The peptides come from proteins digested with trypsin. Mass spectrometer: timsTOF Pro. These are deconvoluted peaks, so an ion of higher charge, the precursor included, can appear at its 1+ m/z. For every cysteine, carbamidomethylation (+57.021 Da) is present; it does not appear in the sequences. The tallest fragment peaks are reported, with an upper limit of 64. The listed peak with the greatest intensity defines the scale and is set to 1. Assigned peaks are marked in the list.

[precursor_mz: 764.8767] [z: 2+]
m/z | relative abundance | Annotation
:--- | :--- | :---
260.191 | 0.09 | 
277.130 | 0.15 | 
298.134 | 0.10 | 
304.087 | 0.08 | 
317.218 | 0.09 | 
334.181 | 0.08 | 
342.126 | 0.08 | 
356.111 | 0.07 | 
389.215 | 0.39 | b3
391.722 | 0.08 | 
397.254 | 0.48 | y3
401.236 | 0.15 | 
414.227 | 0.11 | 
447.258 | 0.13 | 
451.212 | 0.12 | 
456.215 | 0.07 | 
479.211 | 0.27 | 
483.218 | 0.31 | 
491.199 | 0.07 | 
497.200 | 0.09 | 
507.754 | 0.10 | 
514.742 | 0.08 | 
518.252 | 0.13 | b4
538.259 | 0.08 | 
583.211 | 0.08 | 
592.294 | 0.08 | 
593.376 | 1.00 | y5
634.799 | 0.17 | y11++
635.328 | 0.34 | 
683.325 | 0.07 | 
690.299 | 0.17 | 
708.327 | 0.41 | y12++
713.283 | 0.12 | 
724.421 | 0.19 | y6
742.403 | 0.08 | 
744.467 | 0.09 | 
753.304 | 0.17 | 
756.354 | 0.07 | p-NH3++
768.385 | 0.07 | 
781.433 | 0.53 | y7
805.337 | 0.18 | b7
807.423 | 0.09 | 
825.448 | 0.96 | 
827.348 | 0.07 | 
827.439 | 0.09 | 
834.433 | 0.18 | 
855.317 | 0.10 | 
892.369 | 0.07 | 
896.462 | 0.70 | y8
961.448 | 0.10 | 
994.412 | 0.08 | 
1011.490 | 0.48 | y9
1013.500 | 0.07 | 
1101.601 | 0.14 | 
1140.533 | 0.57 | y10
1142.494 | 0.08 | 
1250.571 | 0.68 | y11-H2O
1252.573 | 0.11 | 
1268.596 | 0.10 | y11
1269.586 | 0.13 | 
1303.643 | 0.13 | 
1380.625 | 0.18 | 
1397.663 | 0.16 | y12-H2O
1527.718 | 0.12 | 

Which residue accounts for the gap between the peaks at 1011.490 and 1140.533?
The spacing of 129.043 matches glutamate (E), whose residue mass is 129.043.

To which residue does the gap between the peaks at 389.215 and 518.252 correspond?
A residue mass of 129.043, that of glutamate (E), matches the observed gap of 129.037.

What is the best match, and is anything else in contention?
LFQEDN(deam)GMPVHLK [99%]

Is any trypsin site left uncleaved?
Count: 0.

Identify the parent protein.
Cytochrome c oxidase subunit 7A2, mitochondrial (Cox7a2, P48771), residues 34 to 46.